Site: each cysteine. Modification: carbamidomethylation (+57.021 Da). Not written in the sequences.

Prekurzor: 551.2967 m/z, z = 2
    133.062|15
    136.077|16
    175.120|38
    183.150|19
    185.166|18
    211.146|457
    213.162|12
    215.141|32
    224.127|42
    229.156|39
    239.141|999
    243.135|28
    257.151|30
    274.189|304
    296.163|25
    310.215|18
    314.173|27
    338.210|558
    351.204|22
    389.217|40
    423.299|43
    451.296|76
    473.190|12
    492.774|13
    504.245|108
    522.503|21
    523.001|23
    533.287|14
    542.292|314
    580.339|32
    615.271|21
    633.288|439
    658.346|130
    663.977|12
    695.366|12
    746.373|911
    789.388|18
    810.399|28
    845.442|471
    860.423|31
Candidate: [Acetyl]-TLVIEDDVR
Reliability: very strong, 99%
Monoisotopic mass: 1100.5714 Da
Backbone bonds with an ion: 7 of 8
Protein's organism: Homo sapiens
Residues whose order the peaks leave open: T1-L2
Assigned peaks: 175.120 [y1] | 274.189 [y2] | 389.217 [y3] | 504.245 [y4] | 633.288 [y5] | 746.373 [y6] | 845.442 [y7] | 257.151 [b2] | 239.141 [b2-H2O] | 338.210 [b3-H2O] | 451.296 [b4-H2O] | 580.339 [b5-H2O] | 695.366 [b6-H2O] | 810.399 [b7-H2O] | 229.156 [a2] | 542.292 [prec-H2O²⁺] | 185.166 [int LV-CO] | 213.162 [int LV] | 215.141 [int IE-CO] | 243.135 [int IE] | 473.190 [int IEDD]

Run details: Biological source: Homo sapiens. Proteolysis: trypsin. Fragmentation was carried out by HCD.